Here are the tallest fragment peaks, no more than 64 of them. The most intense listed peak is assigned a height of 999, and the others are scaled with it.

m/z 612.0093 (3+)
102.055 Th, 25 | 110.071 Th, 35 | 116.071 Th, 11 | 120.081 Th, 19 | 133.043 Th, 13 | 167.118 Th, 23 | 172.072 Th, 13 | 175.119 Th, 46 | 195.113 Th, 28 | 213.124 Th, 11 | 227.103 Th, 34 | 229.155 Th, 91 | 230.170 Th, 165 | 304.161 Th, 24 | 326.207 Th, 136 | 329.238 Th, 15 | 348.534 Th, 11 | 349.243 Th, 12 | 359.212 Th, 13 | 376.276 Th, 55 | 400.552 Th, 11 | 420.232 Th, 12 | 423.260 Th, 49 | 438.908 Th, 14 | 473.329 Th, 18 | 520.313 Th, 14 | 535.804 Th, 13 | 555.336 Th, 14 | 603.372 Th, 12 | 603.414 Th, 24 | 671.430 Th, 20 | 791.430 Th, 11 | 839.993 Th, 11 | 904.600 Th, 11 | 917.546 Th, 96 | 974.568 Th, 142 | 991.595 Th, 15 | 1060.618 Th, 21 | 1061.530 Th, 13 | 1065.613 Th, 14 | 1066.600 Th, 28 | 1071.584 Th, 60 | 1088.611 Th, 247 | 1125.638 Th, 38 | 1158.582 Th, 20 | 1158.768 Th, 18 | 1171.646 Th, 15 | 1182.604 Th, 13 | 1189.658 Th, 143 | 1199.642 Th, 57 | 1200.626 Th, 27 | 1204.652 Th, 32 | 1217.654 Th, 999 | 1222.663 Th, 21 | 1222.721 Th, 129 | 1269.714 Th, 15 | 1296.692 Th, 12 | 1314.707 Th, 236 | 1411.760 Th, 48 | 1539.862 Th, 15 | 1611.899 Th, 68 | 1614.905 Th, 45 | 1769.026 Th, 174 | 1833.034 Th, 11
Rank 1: [TMT6plex]-ESNK[TMT6plex]GNEPPPPPL
Certainty: firm, 99%
Chemical formula: C76[13C]8H134N18[15N]2O25; Monoisotopic mass: 1833.0038 Da; Precursor mass error: +1.2 ppm; Bond coverage: 9 of 12; Source protein: E3 ubiquitin-protein ligase KCMF1 (KCMF1, Q9P0J7); Taxon: Homo sapiens; Precursor neutral mass: 1833.006 Da; Order not fixed by the main ion series: S2-K4, P12-L13
Interpreted peaks:
1217.65: b7
1088.61: b6
1314.71: b8
230.17: cleaved tag
1189.66: a7
974.57: b5
326.21: y3
917.55: b4
229.16: y2
1071.58: b6-NH3
1199.64: b7-H2O
423.26: y4
1411.76: b9
227.10: int EP
195.11: int PP
1200.63: b7-NH3
102.06: imm. E
167.12: int PP-CO
1060.62: a6
520.31: y5
535.80: b6-H2O 2+
359.21: b1
172.07: int GN
1296.69: b8-H2O

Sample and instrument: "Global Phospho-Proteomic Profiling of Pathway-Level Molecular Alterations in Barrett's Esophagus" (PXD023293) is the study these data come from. The sample derives from Homo sapiens. The sample: material: esophageal biopsy; multiplexed: Barrett's esophagus, paired adjacent normal and non-Barrett's control biopsies. The proteins had been digested by trypsin. Source instrument: Q Exactive HF-X. The software merged each recognised isotope cluster into one peak at charge 1.